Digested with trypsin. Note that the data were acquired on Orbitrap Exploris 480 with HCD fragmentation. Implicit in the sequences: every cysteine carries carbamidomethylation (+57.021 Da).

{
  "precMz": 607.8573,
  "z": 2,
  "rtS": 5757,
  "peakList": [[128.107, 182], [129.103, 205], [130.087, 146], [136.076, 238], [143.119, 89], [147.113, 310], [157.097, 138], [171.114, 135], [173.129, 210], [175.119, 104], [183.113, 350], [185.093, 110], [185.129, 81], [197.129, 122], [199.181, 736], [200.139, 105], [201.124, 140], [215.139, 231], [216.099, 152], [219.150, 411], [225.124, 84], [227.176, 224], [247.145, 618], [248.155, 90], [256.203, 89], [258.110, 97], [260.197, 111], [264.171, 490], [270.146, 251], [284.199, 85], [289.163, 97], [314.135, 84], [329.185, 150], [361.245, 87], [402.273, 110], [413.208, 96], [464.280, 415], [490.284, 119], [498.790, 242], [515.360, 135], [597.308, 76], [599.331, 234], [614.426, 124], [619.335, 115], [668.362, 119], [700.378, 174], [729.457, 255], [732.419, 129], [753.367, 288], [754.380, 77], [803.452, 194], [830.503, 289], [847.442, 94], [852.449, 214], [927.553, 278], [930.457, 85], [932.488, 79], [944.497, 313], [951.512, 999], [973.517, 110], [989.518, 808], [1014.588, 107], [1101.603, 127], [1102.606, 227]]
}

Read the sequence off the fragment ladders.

Neutral precursor mass: 1213.700 Da, from m/z 607.8573 at charge 2+.

y fragments, read from the C-terminus, starting with one water and one proton (19.018):
y1 147.113: +128.095 = K
y2 260.197: +113.084 = L/I
y4 402.273: +142.076 = tentatively A + A
y5 515.360: +113.087 = L/I
y6 614.426: +99.066 = V
y7 729.457: +115.031 = D
y8 830.503: +101.046 = T
y9 927.553: +97.050 = P
y10 1014.588: +87.035 = S
Mass difference, last y ion to MH+: 200.12 = a gap, perhaps L/I + S, or T + V

Result: (200.12 Da)SPTDVL(142.076 Da)LK, incomplete where a mass is shown. Each L may be isoleucine.

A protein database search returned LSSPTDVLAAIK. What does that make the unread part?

Gap 200.12 -> LS (200.116)
Gap 142.076 -> AA (142.074)
Whole peptide: calculated 1213.692 Da, measured 1213.700.

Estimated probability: 0.90
Peak assignments:
129.103  y(1)-H2O
130.087  y(1)-NH3
147.113  y(1)
173.129  a(2)
183.113  b(2)-H2O
201.124  b(2)
260.197  y(2)
270.146  b(3)-H2O
314.135  int. PTD
402.273  y(4)
413.208  int. PTDV
464.280  y(9)^2+
498.790  y(10)-H2O^2+
515.360  y(5)
614.426  y(6)
729.457  y(7)
830.503  y(8)
927.553  y(9)
1014.588  y(10)
Probable second peptide in the scan: LLGEALEELTK/2 at m/z 608.35, with b(2) 227.176, b(3) 284.199, y(3) 361.245, y(5) 619.335, y(6) 732.419, y(7) 803.452, y(9) 989.518, y(10) 1102.606